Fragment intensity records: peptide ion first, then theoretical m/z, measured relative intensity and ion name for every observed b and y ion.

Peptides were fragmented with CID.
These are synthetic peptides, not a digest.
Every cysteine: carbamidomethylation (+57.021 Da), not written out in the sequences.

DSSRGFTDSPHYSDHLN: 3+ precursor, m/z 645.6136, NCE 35
203.066 1 b2+
246.145 4 y2+
252.114 1 b5++
290.098 1 b3+
293.135 1 y5++
325.648 1 b6++
376.172 1 b7++
383.204 2 y3+
443.196 19 y7++
446.199 1 b4+
477.202 1 b9++
491.723 4 y8++
498.231 1 y4+
503.221 1 b5+
525.728 6 b10++
535.239 15 y9++
585.263 5 y5+
592.752 12 y10++
594.257 9 b11++
650.289 1 b6+
675.789 6 b12++
716.810 1 y12++
719.305 4 b13++
745.321 2 y13++
748.326 7 y6+
751.337 2 b7+
776.819 38 b14++
823.371 3 y14++
845.348 100 b15++
866.364 42 b8+
885.385 2 y7+
901.890 5 b16++
910.403 1 y16++
953.396 7 b9+
982.438 1 y8+
1050.449 1 b10+
1069.470 1 y9+
1184.497 1 y10+
1187.508 1 b11+
1285.544 1 y11+
1350.571 1 b12+
1437.603 1 b13+
1552.630 1 b14+

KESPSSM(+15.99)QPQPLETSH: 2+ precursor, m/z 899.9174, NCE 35
258.145 1 b2+
344.156 16 y3+
345.177 8 b3+
442.230 2 b4+
446.197 1 b8++
454.727 1 y8++
473.199 10 y4+
529.262 5 b5+
558.753 1 b10++
586.283 4 y5+
592.274 1 y10++
607.280 1 b11++
616.294 5 b6+
663.822 1 b12++
679.306 1 y12++
683.336 100 y6+
727.833 17 y13++
728.343 6 b13++
763.329 11 b7+
771.349 27 y14++
778.867 5 b14++
811.394 2 y7+
822.383 6 b15++
835.870 5 y15++
891.388 61 b8+
908.447 45 y8+
988.440 4 b9+
1036.506 3 y9+
1116.499 80 b10+
1183.541 9 y10+
1213.552 2 b11+
1270.573 8 y11+
1326.636 19 b12+
1357.605 3 y12+
1454.658 18 y13+
1455.678 39 b13+
1541.690 7 y14+
1556.726 12 b14+
1643.758 22 b15+
1670.733 1 y15+

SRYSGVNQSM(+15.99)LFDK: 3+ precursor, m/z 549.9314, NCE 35
204.106 1 b3++
244.140 6 b2+
262.140 27 y2+
276.132 2 b5++
325.666 17 b6++
335.167 4 y5++
378.683 10 y6++
382.688 24 b7++
407.204 4 b3+
409.208 24 y3+
442.713 23 y7++
446.717 67 b8++
490.233 44 b9++
494.236 7 b4+
499.734 100 y8++
522.292 34 y4+
551.257 1 b5+
563.751 12 b10++
577.779 5 y10++
620.293 30 b11++
621.295 8 y11++
650.326 85 b6+
669.328 39 y5+
693.827 37 b12++
702.827 3 y12++
751.341 58 b13++
756.360 63 y6+
764.369 19 b7+
884.418 24 y7+
892.427 7 b8+
979.459 1 b9+
998.461 10 y8+
1241.583 1 y11+

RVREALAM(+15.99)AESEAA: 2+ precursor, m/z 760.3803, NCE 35
256.177 2 b2+
290.135 1 y3+
377.167 2 y4+
398.743 3 b7++
412.278 15 b3+
472.261 8 b8++
506.209 5 y5+
507.779 7 b9++
541.320 2 b4+
572.301 70 b10++
577.246 3 y6+
612.358 4 b5+
615.817 9 b11++
680.338 100 b12++
682.330 5 y13++
715.856 51 b13++
725.442 24 b6+
795.319 2 y8+
796.479 6 b7+
908.403 2 y9+
943.514 2 b8+
979.440 5 y10+
1014.551 1 b9+
1108.483 2 y11+
1143.594 1 b10+
1230.626 1 b11+
1264.584 2 y12+
1363.652 2 y13+
1430.706 1 b13+

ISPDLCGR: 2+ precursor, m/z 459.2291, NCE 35
175.119 1 y1+
201.123 7 b2+
232.140 1 y2+
298.176 1 b3+
310.645 1 y5++
359.171 100 y6++
392.171 1 y3+
402.687 4 y7++
413.203 1 b4+
505.255 1 y4+
526.287 1 b5+
620.282 1 y5+
686.318 1 b6+
717.335 23 y6+
743.339 1 b7+
804.367 1 y7+

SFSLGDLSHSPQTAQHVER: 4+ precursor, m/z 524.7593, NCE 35
175.119 1 y1+
202.119 1 y3++
223.454 1 y5+++
235.108 64 b2+
247.133 1 y6+++
270.648 1 y4++
304.162 8 y2+
322.140 10 b3+
334.677 1 y5++
355.853 3 y9+++
370.196 1 y6++
384.863 2 y10+++
403.230 3 y3+
420.720 2 y7++
430.550 7 y11+++
435.224 5 b4+
459.560 10 y12+++
472.727 4 b9++
484.749 2 y8++
492.245 3 b5+
497.255 33 y13+++
516.243 68 b10++
533.275 9 y9++
535.597 15 y14+++
540.289 3 y4+
554.605 2 y15+++
564.770 1 b11++
565.269 1 b16+++
576.791 12 y10++
592.299 100 y16+++
598.292 1 b17+++
607.272 3 b6+
621.310 5 y17+++
628.799 2 b12++
641.306 3 b18+++
645.321 3 y11++
668.347 3 y5+
670.333 10 y18+++
679.323 1 b13++
688.837 1 y12++
714.841 2 b14++
720.356 1 b7+
739.385 1 y6+
745.379 1 y13++
778.871 1 b15++
802.892 1 y14++
807.388 1 b8+
831.403 4 y15++
840.432 1 y7+
847.400 1 b16++
887.945 1 y16++
896.934 1 b17++
931.461 1 y17++
944.447 1 b9+
1031.479 1 b10+
1065.544 1 y9+

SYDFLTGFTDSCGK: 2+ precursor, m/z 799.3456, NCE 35
251.103 2 b2+
364.165 3 y3+
366.130 12 b3+
407.674 1 y7++
436.184 1 y8++
451.197 11 y4+
513.198 9 b4+
543.250 1 y10++
566.224 15 y5+
616.784 2 y11++
626.282 24 b5+
667.272 41 y6+
674.298 8 y12++
727.330 26 b6+
755.830 1 y13++
784.351 8 b7+
814.340 23 y7+
871.361 94 y8+
931.420 15 b8+
972.409 100 y9+
1032.467 8 b9+
1085.493 31 y10+
1147.494 7 b10+
1232.562 12 y11+
1234.526 4 b11+
1347.589 10 y12+
1394.557 6 b12+
1451.578 4 b13+

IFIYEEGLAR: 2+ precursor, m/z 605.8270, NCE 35
175.119 1 y1+
246.156 3 y2+
261.160 38 b2+
273.156 1 y5++
359.240 3 y3+
374.244 8 b3+
416.262 9 y4+
419.209 1 y7++
475.751 7 y8++
537.307 10 b4+
545.304 14 y5+
549.285 12 y9++
666.350 4 b5+
674.347 27 y6+
795.392 3 b6+
837.410 100 y7+
852.414 2 b7+
950.494 51 y8+
965.498 3 b8+
1036.535 3 b9+
1097.563 7 y9+

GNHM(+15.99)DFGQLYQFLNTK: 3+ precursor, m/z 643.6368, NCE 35
238.147 1 y4++
248.160 8 y2+
286.100 1 b5++
309.131 1 b3+
359.634 1 b6++
362.203 44 y3+
375.711 5 y6++
388.145 1 b7++
452.174 24 b8++
456.166 2 b4+
457.243 22 y7++
475.287 28 y4+
508.716 63 b9++
513.785 24 y8++
571.193 5 b5+
577.814 5 y9++
590.248 45 b10++
606.325 7 y10++
622.356 66 y5+
654.277 18 b11++
679.859 1 y11++
718.261 9 b6+
727.812 44 b12++
737.372 1 y12++
750.414 81 y6+
784.354 100 b13++
810.890 1 y13++
841.375 38 b14++
879.419 1 y14++
891.899 15 b15++
903.341 24 b8+
913.478 91 y7+
936.441 1 y15++
1016.425 23 b9+
1026.562 21 y8+
1154.620 1 y9+
1179.489 5 b10+
1211.642 1 y10+
1307.547 1 b11+

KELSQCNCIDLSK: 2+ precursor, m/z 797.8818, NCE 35
234.145 10 y2+
258.145 4 b2+
347.229 40 y3+
368.189 1 y6++
371.229 12 b3+
425.210 1 y7++
430.700 3 b7++
458.261 7 b4+
462.256 33 y4+
505.226 1 y8++
510.716 4 b8++
567.258 2 b9++
569.255 8 y9++
575.340 12 y5+
586.320 13 b5+
612.771 6 y10++
624.771 12 b10++
669.313 7 y11++
681.313 3 b11++
724.829 6 b12++
733.834 10 y12++
735.371 18 y6+
746.350 13 b6+
849.413 28 y7+
860.393 10 b7+
1009.444 60 y8+
1020.424 11 b8+
1133.508 34 b9+
1137.503 20 y9+
1224.535 68 y10+
1248.535 100 b10+
1337.619 54 y11+
1361.619 49 b11+
1448.651 31 b12+
1466.661 36 y12+

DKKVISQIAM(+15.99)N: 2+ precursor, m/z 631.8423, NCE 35
244.129 8 b2+
280.096 28 y2+
336.208 1 b6++
351.133 31 y3+
372.224 9 b3+
400.237 8 b7++
456.779 3 b8++
464.217 22 y4+
471.293 24 b4+
492.298 8 b9++
510.281 2 y9++
565.816 85 b10++
574.329 46 y10++
584.377 100 b5+
592.276 23 y5+
671.409 14 b6+
679.308 66 y6+
792.392 24 y7+
799.467 30 b7+
891.460 14 y8+
912.551 60 b8+
983.588 41 b9+
1019.555 18 y9+
1130.624 3 b10+
1147.650 1 y10+

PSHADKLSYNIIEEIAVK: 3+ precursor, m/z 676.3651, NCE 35
197.098 1 b4++
246.181 4 y2+
280.176 1 y5++
317.218 4 y3+
322.151 1 b3+
375.201 2 b7++
393.188 4 b4+
401.239 3 y7++
418.717 4 b8++
430.302 9 y4+
500.248 9 b9++
508.215 9 b5+
514.803 2 y9++
557.270 25 b10++
559.345 16 y5+
596.335 8 y10++
613.812 79 b11++
636.310 7 b6+
688.388 39 y6+
696.393 2 y12++
734.875 7 b13++
749.394 7 b7+
760.440 6 y13++
799.396 19 b14++
801.472 100 y7+
817.954 7 y14++
836.426 8 b8+
853.472 30 y15++
855.938 5 b15++
891.457 24 b16++
914.556 21 y8+
922.002 21 y16++
965.518 6 y17++
999.489 6 b9+
1028.599 10 y9+
1113.532 2 b10+
1191.662 3 y10+
1226.616 3 b11+
1278.694 2 y11+
1339.700 1 b12+
1391.778 1 y12+
1468.743 1 b13+
1519.873 1 y13+

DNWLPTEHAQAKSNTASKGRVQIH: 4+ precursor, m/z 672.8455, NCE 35
199.113 1 y3++
218.134 1 y5+++
230.077 4 b2+
237.142 1 y6+++
248.648 1 y4++
269.161 1 y2+
326.698 1 y5++
332.530 1 y9+++
355.209 1 y6++
366.212 1 y10+++
397.219 1 y3+
404.227 1 y11+++
416.156 27 b3+
433.237 1 y12+++
464.562 1 b12+++
475.936 1 y13+++
493.572 1 b13+++
496.288 1 y4+
497.225 1 b8++
499.615 1 y14+++
529.241 9 b4+
548.815 1 y10++
565.269 1 b15+++
565.980 2 y16+++
588.948 1 b16+++
596.773 1 b10++
605.836 1 y11++
617.959 1 b17+++
626.293 1 b5+
649.352 3 y12++
652.389 1 y5+
654.680 2 y18+++
660.657 1 b18+++
696.339 1 b12++
709.410 4 y6+
713.400 1 y13++
720.714 100 y20+++
727.341 2 b6+
739.855 1 b13++
748.918 2 y14++
764.721 1 b21+++
807.407 1 b22+++
812.948 3 y15++
837.505 1 y7+
847.400 1 b15++
848.466 3 y16++
856.384 1 b7+
858.449 1 y23+++
882.919 1 b16++
916.996 2 y17++
924.537 1 y8+
926.435 1 b17++
981.517 1 y18++
990.482 1 b18++
993.442 1 b8+
995.574 1 y9+
1032.041 1 y19++
1064.480 1 b9+
1080.567 3 y20++
1096.622 1 y10+
1146.578 1 b21++
1192.538 1 b10+
1210.607 1 b22++
1210.665 1 y11+
1263.575 1 b11+
1267.149 1 b23++
1297.697 1 y12+
1391.670 1 b12+
1425.792 1 y13+